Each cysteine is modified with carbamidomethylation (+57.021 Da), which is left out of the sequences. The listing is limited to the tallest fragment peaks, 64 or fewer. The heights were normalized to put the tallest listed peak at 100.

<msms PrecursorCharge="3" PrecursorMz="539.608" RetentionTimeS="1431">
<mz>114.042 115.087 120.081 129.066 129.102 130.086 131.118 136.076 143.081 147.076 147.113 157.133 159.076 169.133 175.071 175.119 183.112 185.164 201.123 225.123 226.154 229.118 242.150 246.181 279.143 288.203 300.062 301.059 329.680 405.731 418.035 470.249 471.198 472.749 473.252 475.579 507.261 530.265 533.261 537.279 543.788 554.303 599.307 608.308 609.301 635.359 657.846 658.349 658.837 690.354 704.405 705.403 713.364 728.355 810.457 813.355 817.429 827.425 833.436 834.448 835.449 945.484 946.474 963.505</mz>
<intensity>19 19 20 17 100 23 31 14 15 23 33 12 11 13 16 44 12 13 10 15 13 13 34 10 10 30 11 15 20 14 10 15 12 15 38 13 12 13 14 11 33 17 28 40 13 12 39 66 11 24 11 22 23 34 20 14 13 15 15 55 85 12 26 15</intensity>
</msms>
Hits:
- SSQVEFEGAKHEIR (high, 99%)
Mods: none
Elemental formula: C69H109N21O24
Calculated monoisotopic mass: 1615.7954 Da
Backbone bonds with an ion: 9 of 13
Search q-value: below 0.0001
Observed mass: 1615.802 Da
Ion assignments: imm(F) = 120.081, a2+ = 147.076, b2+ = 175.071, y1+ = 175.119, y2+ = 288.203, y7++ = 405.731, y8++ = 470.249, y4-NH3+ = 537.279, y9++ = 543.788, y4+ = 554.303, y10-H2O++ = 599.307, y10++ = 608.308, y11++ = 657.846, y12-NH3++ = 713.364, y7+ = 810.457

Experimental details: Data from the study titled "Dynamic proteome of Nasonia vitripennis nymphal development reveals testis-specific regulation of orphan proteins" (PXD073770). Sample source (organism): Nasonia vitripennis. Protease used: trypsin. These spectra were measured on Q Exactive HF.